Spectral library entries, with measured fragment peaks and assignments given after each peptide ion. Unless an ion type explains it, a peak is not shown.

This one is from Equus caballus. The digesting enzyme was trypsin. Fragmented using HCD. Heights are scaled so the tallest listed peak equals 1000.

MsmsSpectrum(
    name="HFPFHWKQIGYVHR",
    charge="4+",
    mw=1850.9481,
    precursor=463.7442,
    x=np.array([156.59, 157.11, 158.09, 159.09, 175.12, 206.13, 217.13, 237.14, 245.13, 257.14, 285.13, 294.17, 295.15, 312.18, 315.18, 324.14, 382.19, 394.22, 411.25, 443.24, 501.26, 529.26, 568.26, 574.31, 614.30, 631.33, 638.32, 666.31, 696.36, 744.42, 855.45, 872.47]),
    ab=np.array([66, 50, 166, 444, 833, 46, 136, 104, 61, 890, 1000, 89, 180, 479, 54, 143, 281, 57, 393, 54, 59, 237, 85, 211, 49, 486, 48, 85, 50, 161, 67, 103]),
    assignment=["y2 2+", "y1-H2O", "y1-NH3", "immonium W", "y1", "y3 2+", "int(FP-CO)", "int(VH)", "int(FP)", "a2", "b2", "y2-H2O", "y2-NH3", "y2", "int(WK)", "int(HW)", "b3", "y3-NH3", "y3", "int(WKQ)", "a4", "b4", "int(PFHW)", "y4", "y5-NH3", "y5", "a5", "b5", "int(PFHWK)", "y6", "y7-NH3", "y7"]
)
Est. probability: 99%

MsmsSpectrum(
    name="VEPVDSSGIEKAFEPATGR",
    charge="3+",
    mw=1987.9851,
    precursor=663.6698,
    x=np.array([145.06, 159.08, 169.10, 169.13, 175.12, 197.13, 201.12, 229.12, 240.13, 258.14, 312.16, 333.19, 484.26, 501.28, 630.32, 777.39, 782.89, 848.42, 880.95, 976.52, 1105.56, 1275.68]),
    ab=np.array([58, 63, 73, 636, 506, 301, 714, 270, 242, 62, 226, 66, 66, 1000, 110, 462, 90, 468, 110, 210, 282, 85]),
    assignment=["int(SG)", "int(TG)", "int(PA)", "int(PV-CO)", "y1", "int(PV)", "a2", "b2", "int(EK-H2O)", "int(EK)", "int(PVD)", "y3", "y5-NH3", "y5", "y6", "y7", "y15 2+", "y8", "y17 2+", "y9", "y10", "y12"]
)
Est. probability: 99%

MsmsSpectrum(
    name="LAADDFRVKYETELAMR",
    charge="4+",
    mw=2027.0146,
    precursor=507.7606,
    x=np.array([143.08, 157.13, 158.09, 159.08, 175.12, 185.13, 187.07, 203.10, 213.09, 231.10, 258.11, 265.12, 289.13, 293.11, 302.10, 304.18, 306.16, 360.17, 373.14, 377.20, 419.20, 490.28, 514.94, 531.34, 601.31, 615.31, 619.32, 702.36, 720.37, 763.40, 771.91, 820.91, 829.42, 831.40, 849.41, 877.93, 878.43, 886.94, 922.46, 1012.48, 1140.57, 1239.65]),
    ab=np.array([268, 617, 169, 158, 665, 386, 213, 124, 72, 151, 80, 170, 231, 144, 160, 104, 185, 115, 69, 630, 69, 855, 78, 354, 105, 114, 593, 74, 1000, 180, 765, 66, 237, 167, 488, 78, 133, 420, 170, 321, 90, 70]),
    assignment=["int(AA)", "a2", "y1-NH3", "int(AD-CO)", "y1", "b2", "int(AD)", "int(ET-CO)", "int(ET-H2O)", "int(ET)", "int(AAD)", "int(YE-CO)", "y2-NH3", "int(YE)", "int(ADD)", "int(FR)", "y2", "y3-NH3", "int(AADD)", "y3", "int(DFR)", "y4", "y12 3+", "int(FRVK)", "y5-H2O", "y15 3+", "y5", "y6-H2O", "y6", "y12-NH3 2+", "y12 2+", "y13-NH3 2+", "y13 2+", "y7-H2O", "y7", "y14-H2O 2+", "y14-NH3 2+", "y14 2+", "y15 2+", "y8", "y9", "y10"]
)
Est. probability: 99%

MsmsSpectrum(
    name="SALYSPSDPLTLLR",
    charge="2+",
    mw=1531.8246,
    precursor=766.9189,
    x=np.array([157.10, 159.08, 167.08, 175.12, 185.09, 187.14, 197.13, 213.09, 215.14, 244.17, 249.16, 251.10, 272.16, 277.16, 282.11, 294.18, 300.12, 312.19, 502.34, 504.25, 506.29, 695.45, 712.47, 914.53, 1011.58, 1098.62, 1261.67]),
    ab=np.array([20, 183, 24, 279, 31, 39, 29, 23, 36, 26, 91, 62, 250, 24, 21, 18, 67, 28, 29, 23, 36, 33, 1000, 89, 508, 305, 128]),
    assignment=["int(SP-CO)", "b2", "int(SP-H2O)", "y1", "int(SP)", "int(LT-CO)", "int(LT-H2O)", "int(DP)", "int(LT)", "a3", "int(LY-CO)", "int(YS)", "b3", "int(LY)", "int(PSD-H2O)", "int(PLT-H2O)", "int(PSD)", "int(PLT)", "y4", "b5-H2O", "y9 2+", "y6-NH3", "y6", "y8", "y9", "y10", "y11"]
)
Est. probability: 99%

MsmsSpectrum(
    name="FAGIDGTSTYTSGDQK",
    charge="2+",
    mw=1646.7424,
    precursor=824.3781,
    x=np.array([143.12, 147.11, 171.08, 171.11, 189.09, 191.12, 219.11, 229.12, 242.15, 256.09, 257.16, 258.15, 260.09, 265.12, 274.10, 275.17, 276.13, 286.14, 357.18, 361.14, 361.22, 388.14, 389.22, 390.20, 447.22, 534.25, 617.29, 618.27, 635.30, 780.35, 798.36, 899.41, 986.45, 1087.50, 1126.50, 1144.51, 1241.53, 1259.54, 1429.64]),
    ab=np.array([480, 86, 26, 102, 24, 594, 716, 24, 20, 46, 169, 285, 50, 28, 68, 279, 1000, 101, 85, 80, 267, 24, 23, 65, 232, 393, 30, 20, 392, 22, 269, 164, 357, 101, 58, 331, 111, 413, 63]),
    assignment=["int(GI-CO)", "y1", "int(TS-H2O)", "int(GI)", "int(TS)", "a2", "b2", "int(ID)", "int(AGI)", "int(DGT-H2O)", "y2-H2O", "y2-NH3", "int(SGD)", "int(TY)", "int(DGT)", "y2", "b3", "int(GID)", "int(AGID)", "int(DGTS)", "a4", "int(SGDQ)", "b4", "y3", "y4", "y5", "y6-H2O", "y6-NH3", "y6", "y7-H2O", "y7", "y8", "y9", "y10", "y11-H2O", "y11", "y12-H2O", "y12", "y14"]
)
Est. probability: 99%